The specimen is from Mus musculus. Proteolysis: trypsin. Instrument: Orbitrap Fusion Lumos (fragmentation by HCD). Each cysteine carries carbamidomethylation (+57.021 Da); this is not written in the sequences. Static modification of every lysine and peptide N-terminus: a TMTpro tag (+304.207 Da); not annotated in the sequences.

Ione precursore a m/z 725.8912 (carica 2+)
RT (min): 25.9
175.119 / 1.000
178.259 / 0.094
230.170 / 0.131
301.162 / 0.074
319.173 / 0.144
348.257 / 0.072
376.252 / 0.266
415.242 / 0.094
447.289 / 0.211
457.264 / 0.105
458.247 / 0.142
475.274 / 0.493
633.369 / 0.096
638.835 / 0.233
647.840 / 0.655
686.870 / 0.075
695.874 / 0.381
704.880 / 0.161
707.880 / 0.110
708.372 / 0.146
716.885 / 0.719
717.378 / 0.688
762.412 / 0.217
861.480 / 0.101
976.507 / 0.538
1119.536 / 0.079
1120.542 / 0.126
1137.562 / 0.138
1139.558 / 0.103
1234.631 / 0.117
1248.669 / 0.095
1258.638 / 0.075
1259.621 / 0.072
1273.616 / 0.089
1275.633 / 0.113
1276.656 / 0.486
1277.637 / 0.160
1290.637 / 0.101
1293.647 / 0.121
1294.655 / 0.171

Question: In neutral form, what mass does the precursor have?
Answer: 1449.768 Da; that is (m/z − 1.00728) times 2.

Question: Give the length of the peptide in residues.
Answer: A total of 10 residues.

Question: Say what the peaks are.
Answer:
- y1, 175.119
- y4, 475.274
- b1, 376.252
- b2, 447.289
- b3, 633.369
- b4, 762.412
- b5, 861.480
- b6, 976.507
- b9, 1276.656
- b9++, 638.835
- y4-H2O, 457.264
- y4-NH3, 458.247
- a1, 348.257
- a9, 1248.669
- precursor-H2O++, 716.885
- precursor-NH3++, 717.378
- int(SGR), 301.162

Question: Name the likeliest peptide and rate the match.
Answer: AAWEVDSGRR
Confidence in the match: 99%
Lower-ranked matches: none

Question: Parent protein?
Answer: Medium-chain specific acyl-CoA dehydrogenase, mitochondrial (Acadm, P45952), residues 340 to 349.